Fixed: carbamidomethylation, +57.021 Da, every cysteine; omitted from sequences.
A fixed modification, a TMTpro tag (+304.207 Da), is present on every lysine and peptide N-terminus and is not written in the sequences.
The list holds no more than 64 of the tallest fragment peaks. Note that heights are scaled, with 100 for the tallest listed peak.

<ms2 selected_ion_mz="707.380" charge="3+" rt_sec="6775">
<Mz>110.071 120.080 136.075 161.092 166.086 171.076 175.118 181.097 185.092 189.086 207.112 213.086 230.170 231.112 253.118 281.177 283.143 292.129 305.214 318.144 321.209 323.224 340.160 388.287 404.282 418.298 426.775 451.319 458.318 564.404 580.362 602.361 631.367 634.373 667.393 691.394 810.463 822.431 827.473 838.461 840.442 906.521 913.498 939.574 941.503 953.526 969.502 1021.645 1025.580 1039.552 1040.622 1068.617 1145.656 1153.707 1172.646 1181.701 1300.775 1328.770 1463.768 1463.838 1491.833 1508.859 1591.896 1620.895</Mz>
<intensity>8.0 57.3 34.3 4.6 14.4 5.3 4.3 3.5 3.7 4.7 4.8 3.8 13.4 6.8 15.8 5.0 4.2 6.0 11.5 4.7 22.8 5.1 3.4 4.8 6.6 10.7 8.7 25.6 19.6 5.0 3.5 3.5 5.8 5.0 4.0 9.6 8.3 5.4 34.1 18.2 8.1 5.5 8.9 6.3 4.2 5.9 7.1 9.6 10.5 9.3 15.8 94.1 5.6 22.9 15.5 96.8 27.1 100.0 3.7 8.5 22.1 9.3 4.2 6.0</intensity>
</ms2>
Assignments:
166.086: y1
253.118: y2
426.775: b2(2+)
939.574: b3
1068.617: b4
1181.701: b5
1328.770: b6
1491.833: b7
969.502: b11-NH3(2+)
1040.622: a4
1153.707: a5
1300.775: a6
1463.838: a7
161.092: TS-CO internal
171.076: TS-H2O internal
189.086: TS internal
292.129: YQ internal
120.080: imm. F
136.075: imm. Y
305.214: intact tag
Likeliest peptide: KDSEIFYQFTSF
Confidence: near certain
Alternative assignments: n/a
Modified residues: only the fixed ones
Monoisotopic mass: 2119.1123 Da
Explained intensity: 60%
Organism: Mus musculus
Measured neutral mass: 2119.118 Da
Order taken from the database: K1-D2, Q8-T10

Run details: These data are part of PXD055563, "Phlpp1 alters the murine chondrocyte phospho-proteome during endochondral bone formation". This one is from Mus musculus. Conditions of this sample: material: chondrocytes; extract: total protein (unenriched); fraction: 10. Protein cleavage by trypsin. MS/MS acquired on Orbitrap Fusion Lumos.